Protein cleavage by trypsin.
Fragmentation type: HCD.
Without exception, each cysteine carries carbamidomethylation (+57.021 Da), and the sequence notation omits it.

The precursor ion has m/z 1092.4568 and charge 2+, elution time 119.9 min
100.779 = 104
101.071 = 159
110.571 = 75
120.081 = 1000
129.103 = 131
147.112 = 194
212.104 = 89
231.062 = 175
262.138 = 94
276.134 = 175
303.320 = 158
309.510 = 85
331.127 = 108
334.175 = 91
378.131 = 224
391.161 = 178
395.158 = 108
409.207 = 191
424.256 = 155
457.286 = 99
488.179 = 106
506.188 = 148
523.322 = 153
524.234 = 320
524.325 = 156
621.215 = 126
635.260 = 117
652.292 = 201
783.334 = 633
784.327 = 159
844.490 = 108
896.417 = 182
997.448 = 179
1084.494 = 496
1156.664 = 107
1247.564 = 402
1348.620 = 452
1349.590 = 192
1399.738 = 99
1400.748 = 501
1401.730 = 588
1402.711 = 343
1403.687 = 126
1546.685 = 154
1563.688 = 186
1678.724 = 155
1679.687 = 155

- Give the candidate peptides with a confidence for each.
  DDFQDSQTYSTIMQDFDK (prob. 0.99)

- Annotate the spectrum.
  101.071: Q immonium; 120.081: F immonium; 129.103: y1-H2O; 147.112: y1; 231.062: b2; 262.138: y2; 276.134: internal FQ; 331.127: internal QDS; 378.131: b3; 391.161: internal DFQ; 409.207: y3; 488.179: b4-H2O; 506.188: b4; 524.234: y4; 621.215: b5; 635.260: y5-NH3; 652.292: y5; 783.334: y6; 896.417: y7; 1084.494: y9; 1247.564: y10; 1348.620: y11; 1546.685: y13-NH3; 1563.688: y13; 1678.724: y14

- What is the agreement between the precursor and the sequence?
  The theoretical m/z is 1092.4573, which gives an error of -0.5 ppm.